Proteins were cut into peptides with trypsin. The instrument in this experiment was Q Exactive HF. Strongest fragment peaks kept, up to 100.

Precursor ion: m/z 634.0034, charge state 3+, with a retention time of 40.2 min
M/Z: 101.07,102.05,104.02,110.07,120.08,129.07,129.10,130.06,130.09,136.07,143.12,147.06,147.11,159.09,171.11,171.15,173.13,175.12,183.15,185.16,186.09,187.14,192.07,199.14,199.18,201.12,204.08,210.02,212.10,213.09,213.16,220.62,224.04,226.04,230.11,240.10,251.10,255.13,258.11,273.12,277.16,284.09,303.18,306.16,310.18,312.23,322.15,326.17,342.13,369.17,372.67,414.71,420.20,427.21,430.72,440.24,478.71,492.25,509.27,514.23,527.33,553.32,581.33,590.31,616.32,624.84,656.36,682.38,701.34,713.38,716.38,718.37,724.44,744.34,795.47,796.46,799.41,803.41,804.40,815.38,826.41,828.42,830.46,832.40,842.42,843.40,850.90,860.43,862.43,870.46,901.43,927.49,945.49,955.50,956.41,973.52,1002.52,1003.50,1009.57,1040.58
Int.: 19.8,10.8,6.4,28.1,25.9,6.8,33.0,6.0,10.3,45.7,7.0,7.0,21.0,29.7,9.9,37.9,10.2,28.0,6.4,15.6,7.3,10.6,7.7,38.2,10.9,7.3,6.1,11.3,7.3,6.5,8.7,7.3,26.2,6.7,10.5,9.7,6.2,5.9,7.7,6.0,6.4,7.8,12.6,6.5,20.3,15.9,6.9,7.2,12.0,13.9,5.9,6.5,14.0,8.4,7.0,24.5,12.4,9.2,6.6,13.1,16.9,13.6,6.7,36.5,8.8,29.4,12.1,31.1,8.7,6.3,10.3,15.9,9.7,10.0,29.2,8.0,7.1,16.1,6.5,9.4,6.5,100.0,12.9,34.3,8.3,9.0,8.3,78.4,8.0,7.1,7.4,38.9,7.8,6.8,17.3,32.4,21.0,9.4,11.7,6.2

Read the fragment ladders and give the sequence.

Converting the precursor at m/z 634.0034 (3+) to neutral mass gives 1898.988 Da.

For the y series, read from the C-terminus and start from water plus a proton (19.018):
y1 175.12: +156.10 = R
y ion 303.18: +128.06 = a gap that may be Q, or A + G (this step gives no order)
y ion 440.24: +137.06 = H
y ion 553.32: +113.08 = L/I
y ion 716.38: +163.06 = Y
y ion 803.41: +87.03 = S
y ion 860.43: +57.02 = G
y ion 973.52: +113.09 = L/I
Subtract the last y ion from the whole peptide (MH+): 926.48 = residues not identified by this step

b ladder, read from the N-terminal end, beginning with a proton (1.007):
b ion 527.33: +526.32 = residues not identified by this step
b ion 656.36: +129.03 = E
b ion 713.38: +57.02 = G
b ion 828.42: +115.04 = D
b ion 927.49: +99.07 = V
b ion 1040.58: +113.09 = L/I

Putting the steps together: {526.32}EGDVLGSYLH{128.06}R. This is not a full sequence. Read L as L or I.

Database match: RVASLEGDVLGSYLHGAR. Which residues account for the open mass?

RVASL weighs 526.323, for the gap of 526.32.
GA weighs 128.059, for the gap of 128.06.
The peptide's calculated mass is 1898.996 Da.

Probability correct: 99%
Peak annotations: 102.05 immonium E, 110.07 immonium H, 120.08 b2-NH3(2+), 136.07 immonium Y, 175.12 y1, 220.62 y4(2+), 303.18 y3, 414.71 b8(2+), 430.72 y8(2+), 440.24 y4, 527.33 b5, 553.32 y5, 656.36 b6, 713.38 b7, 716.38 y6, 799.41 b15(2+), 803.41 y7, 828.42 b8, 842.42 y8-H2O, 843.40 y8-NH3, 860.43 y8, 927.49 b9, 955.50 y9-H2O, 973.52 y9, 1040.58 b10